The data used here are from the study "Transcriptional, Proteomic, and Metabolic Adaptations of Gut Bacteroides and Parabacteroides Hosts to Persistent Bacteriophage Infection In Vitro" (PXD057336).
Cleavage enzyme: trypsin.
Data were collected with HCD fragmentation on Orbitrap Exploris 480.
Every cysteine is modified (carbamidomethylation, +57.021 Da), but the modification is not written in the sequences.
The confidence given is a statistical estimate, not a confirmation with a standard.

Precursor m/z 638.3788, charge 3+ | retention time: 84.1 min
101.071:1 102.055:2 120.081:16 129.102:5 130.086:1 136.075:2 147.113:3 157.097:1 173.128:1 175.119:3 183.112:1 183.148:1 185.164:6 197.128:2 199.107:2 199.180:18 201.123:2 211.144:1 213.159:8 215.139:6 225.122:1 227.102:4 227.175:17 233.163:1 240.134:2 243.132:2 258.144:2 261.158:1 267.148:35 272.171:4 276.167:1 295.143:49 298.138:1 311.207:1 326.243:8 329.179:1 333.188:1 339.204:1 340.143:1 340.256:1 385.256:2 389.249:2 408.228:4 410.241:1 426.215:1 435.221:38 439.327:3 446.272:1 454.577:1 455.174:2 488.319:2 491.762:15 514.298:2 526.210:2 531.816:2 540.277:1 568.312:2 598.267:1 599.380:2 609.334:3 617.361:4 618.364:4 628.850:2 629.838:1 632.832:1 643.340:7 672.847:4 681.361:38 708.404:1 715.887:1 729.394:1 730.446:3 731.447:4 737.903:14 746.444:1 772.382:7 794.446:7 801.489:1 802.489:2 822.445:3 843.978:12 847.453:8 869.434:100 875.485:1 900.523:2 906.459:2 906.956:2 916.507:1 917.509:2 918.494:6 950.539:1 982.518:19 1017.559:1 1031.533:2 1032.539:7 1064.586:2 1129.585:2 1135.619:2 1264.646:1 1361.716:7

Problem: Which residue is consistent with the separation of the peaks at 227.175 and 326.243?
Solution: A residue mass of 99.068, that of valine (V), matches the observed gap of 99.068.

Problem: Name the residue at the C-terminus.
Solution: R, arginine.

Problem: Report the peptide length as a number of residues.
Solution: The peptide has 17 residues.

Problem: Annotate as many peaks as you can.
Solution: y12(2+) at 681.361, internal-YLSA at 435.221, a2 at 199.180, b2 at 227.175, y13(2+) at 737.903, y15(2+) at 843.978, b3 at 326.243, y12 at 1361.716, y14(2+) at 794.446, y12-NH3(2+) at 672.847, y7 at 822.445, y5 at 609.334, b4 at 439.327, y1 at 175.119, y10 at 1135.619, imm(Y) at 136.075, y9 at 1064.586, y10(2+) at 568.312, imm(E) at 102.055, y16(2+) at 900.523, internal-PEA at 298.138, y8 at 950.539, y13-NH3(2+) at 729.394, y6 at 708.404, y3 at 333.188, y11(2+) at 632.832, y4 at 446.272, internal-PEANK at 540.277

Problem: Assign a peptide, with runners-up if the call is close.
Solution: LLVILPEANKNVYLSAR
Chance of being right: 0.99
Likely interfering peptide: FFLPEEEIPR, charge 2, m/z 638.83; its peaks: y2 at 272.171, b2 at 295.143, y3 at 385.256, b3 at 408.228, y4 at 514.298, y5 at 643.340, y6 at 772.382, y7 at 869.434, y8 at 982.518, y9 at 1129.585